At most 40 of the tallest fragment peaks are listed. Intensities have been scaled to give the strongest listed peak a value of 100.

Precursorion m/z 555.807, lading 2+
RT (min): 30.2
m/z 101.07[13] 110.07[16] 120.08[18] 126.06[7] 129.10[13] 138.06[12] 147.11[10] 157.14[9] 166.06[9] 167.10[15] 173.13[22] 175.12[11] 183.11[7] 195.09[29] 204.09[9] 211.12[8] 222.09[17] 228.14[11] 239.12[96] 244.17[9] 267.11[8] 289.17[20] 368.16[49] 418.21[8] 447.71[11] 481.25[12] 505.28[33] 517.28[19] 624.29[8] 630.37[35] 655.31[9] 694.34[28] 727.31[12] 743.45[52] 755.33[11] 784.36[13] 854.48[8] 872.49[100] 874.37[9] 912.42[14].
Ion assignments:
175.12: y1 +R
289.17: y2 +N
418.21: y3 +E
517.28: y4 +V
630.37: y5 +L
743.45: y6 +I
872.49: y7 +E
505.28: y8^2 +H
239.12: b2 +TH
368.16: b3 +E
481.25: b4 +I
854.48: y7-18
211.12: a2
267.11: internal HE
110.07: imm(H)
Peptide call: THEILVENR (confidence 99%)
Modifications: none
Formula: C47H79N15O16
Calculated mass: 1109.5829 Da
Bond coverage: 8 of 8
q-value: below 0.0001
Observed mass: 1109.599 Da

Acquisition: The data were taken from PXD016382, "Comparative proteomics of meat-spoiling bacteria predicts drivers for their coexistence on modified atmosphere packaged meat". Conditions of this sample: material: bacterial cells; medium: meat simulation medium; time: exponential growth phase. Protein digestion was performed with trypsin. Precursors were fragmented using HCD; instrument: Q Exactive HF-X.